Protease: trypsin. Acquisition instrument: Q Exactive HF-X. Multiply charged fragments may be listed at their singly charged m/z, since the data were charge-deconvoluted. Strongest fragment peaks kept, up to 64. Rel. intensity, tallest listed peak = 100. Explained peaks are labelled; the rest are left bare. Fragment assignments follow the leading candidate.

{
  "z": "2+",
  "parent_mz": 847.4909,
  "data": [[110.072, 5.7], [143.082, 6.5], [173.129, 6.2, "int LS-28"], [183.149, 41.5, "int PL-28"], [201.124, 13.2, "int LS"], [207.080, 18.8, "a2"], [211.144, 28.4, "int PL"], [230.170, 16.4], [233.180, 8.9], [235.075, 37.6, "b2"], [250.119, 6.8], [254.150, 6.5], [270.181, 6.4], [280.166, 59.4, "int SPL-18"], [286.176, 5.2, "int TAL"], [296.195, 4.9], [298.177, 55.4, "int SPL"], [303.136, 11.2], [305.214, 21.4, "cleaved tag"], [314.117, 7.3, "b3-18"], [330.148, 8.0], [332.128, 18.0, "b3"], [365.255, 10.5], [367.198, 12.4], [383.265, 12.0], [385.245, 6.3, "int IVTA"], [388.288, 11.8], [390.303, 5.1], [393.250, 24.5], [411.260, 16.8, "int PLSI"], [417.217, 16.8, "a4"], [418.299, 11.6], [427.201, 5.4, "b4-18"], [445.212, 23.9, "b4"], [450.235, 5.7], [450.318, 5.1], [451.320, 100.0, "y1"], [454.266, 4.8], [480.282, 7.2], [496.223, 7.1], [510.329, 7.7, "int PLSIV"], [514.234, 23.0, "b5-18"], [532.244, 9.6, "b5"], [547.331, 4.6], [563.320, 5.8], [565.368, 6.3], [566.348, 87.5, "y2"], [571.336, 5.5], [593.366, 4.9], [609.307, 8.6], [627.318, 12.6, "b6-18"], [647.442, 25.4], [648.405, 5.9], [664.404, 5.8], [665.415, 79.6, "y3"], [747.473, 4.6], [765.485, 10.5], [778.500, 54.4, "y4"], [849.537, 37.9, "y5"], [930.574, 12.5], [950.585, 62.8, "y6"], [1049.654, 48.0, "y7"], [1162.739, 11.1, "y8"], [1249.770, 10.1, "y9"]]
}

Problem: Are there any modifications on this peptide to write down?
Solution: The answer is yes: oxidation on M1 and a TMTpro tag on K13.

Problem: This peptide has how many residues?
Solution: 13 residues in total.

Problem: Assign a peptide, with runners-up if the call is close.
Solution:
1. M(+15.99)SPLSIVTALVDK(+304.21), almost certain, 98%